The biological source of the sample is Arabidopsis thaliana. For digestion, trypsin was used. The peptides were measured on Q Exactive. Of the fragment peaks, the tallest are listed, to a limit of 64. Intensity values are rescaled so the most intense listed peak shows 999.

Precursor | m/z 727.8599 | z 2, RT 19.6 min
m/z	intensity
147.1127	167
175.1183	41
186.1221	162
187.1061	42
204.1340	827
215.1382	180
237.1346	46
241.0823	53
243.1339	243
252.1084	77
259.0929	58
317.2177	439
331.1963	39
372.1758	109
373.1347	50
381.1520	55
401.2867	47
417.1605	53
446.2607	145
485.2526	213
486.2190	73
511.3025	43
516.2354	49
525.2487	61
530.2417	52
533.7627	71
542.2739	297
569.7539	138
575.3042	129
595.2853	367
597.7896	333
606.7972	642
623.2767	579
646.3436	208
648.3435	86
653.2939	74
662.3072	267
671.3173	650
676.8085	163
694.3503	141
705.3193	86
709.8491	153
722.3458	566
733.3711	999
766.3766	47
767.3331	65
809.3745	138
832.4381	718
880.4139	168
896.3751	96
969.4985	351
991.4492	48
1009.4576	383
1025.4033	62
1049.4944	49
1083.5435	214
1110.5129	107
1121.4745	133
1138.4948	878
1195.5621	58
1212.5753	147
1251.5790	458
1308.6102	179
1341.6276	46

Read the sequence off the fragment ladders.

The precursor ion (m/z 727.8599, charge 2+) has a neutral mass of 1453.705 Da.

For the y series, read from the C-terminus and start from water plus a proton (19.018):
y1 147.1127: +128.0949 = K
y2 204.1340: +57.0213 = G
y3 317.2177: +113.0837 = L/I
y4 446.2607: +129.0430 = E
y5 575.3042: +129.0435 = E
y6 646.3436: +71.0394 = A
y7 733.3711: +87.0275 = S
y8 832.4381: +99.0670 = V
y9 969.4985: +137.0604 = H
y10 1083.5435: +114.0450 = N
y11 1212.5753: +129.0318 = E
y12 1341.6276: +129.0523 = E
The last y ion falls 113.08 short of MH+, which corresponds to L/I

b ladder, read from the N-terminal end, beginning with a proton (1.007):
b2 243.1339: +242.1266 = a gap, perhaps E + L/I, or K + N
b3 372.1758: +129.0419 = E
b4 486.2190: +114.0432 = N
b5 623.2767: +137.0577 = H
b6 722.3458: +99.0691 = V
b7 809.3745: +87.0287 = S
b8 880.4139: +71.0394 = A
b9 1009.4576: +129.0437 = E
b10 1138.4948: +129.0372 = E
b11 1251.5790: +113.0842 = L/I
b12 1308.6102: +57.0312 = G
Remaining mass between the last b ion and MH+ - H2O: 128.09 = K

The spectrum matches IEENHVSAEEIGK, whose calculated mass is 1453.705 Da. The mass differences alone cannot distinguish L from I.

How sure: 0.99
Assignments:
147.1127  y1
186.1221  y2-H2O
187.1061  y2-NH3
204.1340  y2
215.1382  a2
237.1346  internal HV
241.0823  internal EE-H2O
243.1339  b2
252.1084  internal NH
259.0929  internal EE
317.2177  y3
372.1758  b3
373.1347  internal EEN
381.1520  internal ENH
417.1605  internal SAEE
446.2607  y4
485.2526  y9++
486.2190  b4
533.7627  y10-NH3++
542.2739  y10++
569.7539  b10++
575.3042  y5
595.2853  a5
597.7896  y11-H2O++
606.7972  y11++
623.2767  b5
646.3436  y6
662.3072  y12-H2O++
671.3173  y12++
694.3503  a6
705.3193  b6-NH3
722.3458  b6
733.3711  y7
809.3745  b7
832.4381  y8
880.4139  b8
969.4985  y9
991.4492  b9-H2O
1009.4576  b9
1083.5435  y10
1121.4745  b10-NH3
1138.4948  b10
1195.5621  y11-NH3
1212.5753  y11
1251.5790  b11
1308.6102  b12
1341.6276  y12